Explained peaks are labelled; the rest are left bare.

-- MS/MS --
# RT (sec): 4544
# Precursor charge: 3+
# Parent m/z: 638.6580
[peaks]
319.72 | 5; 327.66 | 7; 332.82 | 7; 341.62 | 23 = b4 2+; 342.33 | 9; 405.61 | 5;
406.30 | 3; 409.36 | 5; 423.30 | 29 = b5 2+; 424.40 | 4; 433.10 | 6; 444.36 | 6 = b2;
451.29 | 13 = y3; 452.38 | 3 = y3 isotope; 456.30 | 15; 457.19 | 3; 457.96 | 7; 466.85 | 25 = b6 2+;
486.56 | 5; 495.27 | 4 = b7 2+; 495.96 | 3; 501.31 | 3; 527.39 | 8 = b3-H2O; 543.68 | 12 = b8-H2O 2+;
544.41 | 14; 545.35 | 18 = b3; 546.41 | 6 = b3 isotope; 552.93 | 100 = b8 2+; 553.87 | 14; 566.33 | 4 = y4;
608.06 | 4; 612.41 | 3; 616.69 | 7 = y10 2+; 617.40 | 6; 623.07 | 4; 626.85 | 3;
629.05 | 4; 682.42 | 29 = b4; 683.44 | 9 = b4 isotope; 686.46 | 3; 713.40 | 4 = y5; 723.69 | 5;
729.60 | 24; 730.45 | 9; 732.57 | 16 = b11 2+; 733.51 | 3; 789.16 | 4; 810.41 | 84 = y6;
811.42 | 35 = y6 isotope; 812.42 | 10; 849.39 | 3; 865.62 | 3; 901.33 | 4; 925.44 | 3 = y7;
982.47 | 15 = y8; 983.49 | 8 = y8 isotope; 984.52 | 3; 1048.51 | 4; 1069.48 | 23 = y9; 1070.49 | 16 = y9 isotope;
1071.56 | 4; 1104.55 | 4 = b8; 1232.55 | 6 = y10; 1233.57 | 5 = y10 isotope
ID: (+229.16)-LTTHYSGDPFDLYR
How sure: 0.99
Other contenders: nothing close
Error: -0.0 ppm
Share of listed intensity explained: 70%
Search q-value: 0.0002
Observed mass: 1912.952 Da

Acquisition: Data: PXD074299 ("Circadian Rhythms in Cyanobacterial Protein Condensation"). The biological source of the sample is Synechococcus elongatus PCC 7942 = FACHB-805. Sample details: strain: PCC 7942; time: dawn; extract: soluble supernatant fraction. Digestion was done with trypsin. For these measurements the instrument was Orbitrap Fusion Lumos and fragmentation was done by CID. Low-resolution MS/MS; allow 0.5 m/z on fragment masses.